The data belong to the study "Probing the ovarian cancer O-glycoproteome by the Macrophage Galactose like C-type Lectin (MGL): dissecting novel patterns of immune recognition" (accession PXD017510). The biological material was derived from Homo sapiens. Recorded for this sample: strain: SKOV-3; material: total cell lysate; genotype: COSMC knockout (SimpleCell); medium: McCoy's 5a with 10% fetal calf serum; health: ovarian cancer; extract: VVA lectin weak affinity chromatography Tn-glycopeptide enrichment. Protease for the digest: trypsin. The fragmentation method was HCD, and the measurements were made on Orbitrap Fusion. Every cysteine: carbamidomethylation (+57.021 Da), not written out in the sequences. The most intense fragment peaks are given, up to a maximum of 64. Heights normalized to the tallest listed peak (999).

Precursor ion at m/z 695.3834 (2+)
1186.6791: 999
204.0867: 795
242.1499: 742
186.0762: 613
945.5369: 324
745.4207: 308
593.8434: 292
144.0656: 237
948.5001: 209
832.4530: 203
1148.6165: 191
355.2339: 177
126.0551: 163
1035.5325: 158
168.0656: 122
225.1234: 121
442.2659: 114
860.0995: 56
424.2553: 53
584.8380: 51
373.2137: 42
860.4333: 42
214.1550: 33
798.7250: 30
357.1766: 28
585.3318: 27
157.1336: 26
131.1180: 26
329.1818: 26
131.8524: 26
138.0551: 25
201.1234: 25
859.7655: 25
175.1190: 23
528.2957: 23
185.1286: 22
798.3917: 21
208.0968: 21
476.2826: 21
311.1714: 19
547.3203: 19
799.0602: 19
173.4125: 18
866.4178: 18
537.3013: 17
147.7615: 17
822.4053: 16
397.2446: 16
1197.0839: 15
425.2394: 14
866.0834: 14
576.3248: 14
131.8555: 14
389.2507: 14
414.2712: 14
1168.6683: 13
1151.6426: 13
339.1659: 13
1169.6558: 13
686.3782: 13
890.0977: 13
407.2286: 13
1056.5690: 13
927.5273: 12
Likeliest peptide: none found
Precursor neutral mass: 1388.752 Da